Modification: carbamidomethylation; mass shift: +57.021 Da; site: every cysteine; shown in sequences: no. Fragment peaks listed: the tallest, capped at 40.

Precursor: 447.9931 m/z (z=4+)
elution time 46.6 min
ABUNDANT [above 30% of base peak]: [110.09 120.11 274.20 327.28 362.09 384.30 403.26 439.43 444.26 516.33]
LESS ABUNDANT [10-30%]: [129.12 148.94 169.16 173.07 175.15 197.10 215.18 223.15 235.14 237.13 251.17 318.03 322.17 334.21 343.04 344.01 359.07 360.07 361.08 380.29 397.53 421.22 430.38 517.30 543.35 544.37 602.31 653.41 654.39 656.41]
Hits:
* SPHVVFNGSAHLVPTAR - very strong, 99%
Modified residues: none | Formula: C80H125N25O22 | Monoisotopic mass: 1787.9431 Da | Error: +0.1 ppm | Intensity explained: 29% | Cleavages seen: 7 of 16 | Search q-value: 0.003 | Protein: Obscurin-like protein 1 (Obsl1, D3YYU8) | Taxon: Mus musculus | Order taken from the database: S1-H3, V5-F6, N7-H11, P14-A16
Fragment matches: 175.15 [y1]; 444.26 [y4]; 543.35 [y5]; 656.41 [y6]; 322.17 [b3]; 421.22 [b4]; 334.21 [b6 2+]; 403.26 [b4-H2O]; 110.09 [imm. H]; 120.11 [imm. F]

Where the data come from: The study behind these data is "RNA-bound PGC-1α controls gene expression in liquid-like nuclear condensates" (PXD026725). Sample species: Mus musculus. For digestion, trypsin was used. Fragment tolerance: 0.5 m/z.